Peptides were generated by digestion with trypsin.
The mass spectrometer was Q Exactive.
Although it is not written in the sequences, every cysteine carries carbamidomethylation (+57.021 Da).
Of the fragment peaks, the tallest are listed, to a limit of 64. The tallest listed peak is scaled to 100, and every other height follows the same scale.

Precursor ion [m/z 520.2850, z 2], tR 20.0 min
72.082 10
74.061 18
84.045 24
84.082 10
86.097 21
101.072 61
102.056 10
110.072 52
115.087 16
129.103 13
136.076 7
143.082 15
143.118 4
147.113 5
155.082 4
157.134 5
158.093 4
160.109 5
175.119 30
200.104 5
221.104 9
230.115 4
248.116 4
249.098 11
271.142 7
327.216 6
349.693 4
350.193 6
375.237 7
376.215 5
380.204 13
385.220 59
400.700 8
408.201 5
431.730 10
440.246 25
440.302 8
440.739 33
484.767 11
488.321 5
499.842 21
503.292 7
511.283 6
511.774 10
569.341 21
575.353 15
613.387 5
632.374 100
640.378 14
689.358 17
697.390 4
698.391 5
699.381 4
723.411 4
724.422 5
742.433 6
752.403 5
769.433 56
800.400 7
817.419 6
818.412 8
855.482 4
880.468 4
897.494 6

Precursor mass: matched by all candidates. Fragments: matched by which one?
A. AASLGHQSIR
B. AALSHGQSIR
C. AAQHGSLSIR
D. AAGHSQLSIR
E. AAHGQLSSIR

C. Series b and y, matched ions: 7 for A, 6 for B, 12 for C, 7 for D and 6 for E.

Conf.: confident
Ions assigned: 84.045 is immonium Q-NH3, 86.097 is immonium L/I, 101.072 is immonium Q, 110.072 is immonium H, 115.087 is a2, 143.082 is b2, 158.093 is y1-NH3, 175.119 is y1, 200.104 is AQ internal, 271.142 is b3, 375.237 is y3, 376.215 is y7-H2O++, 380.204 is a4, 385.220 is y7++, 408.201 is b4, 440.246 is y8-H2O++, 440.739 is y8-NH3++, 484.767 is y9++, 488.321 is y4, 511.283 is prec-H2O++, 511.774 is prec-NH3++, 575.353 is y5, 632.374 is y6, 752.403 is y7-NH3, 769.433 is y7, 880.468 is y8-NH3, 897.494 is y8
Looks chimeric with: RAVIEATQGEERAK (3+), giving 147.113 is y1, 327.216 is b3, 440.302 is b4, 503.292 is y4, 569.341 is b5, 640.378 is b6, 689.358 is y6, 817.419 is y7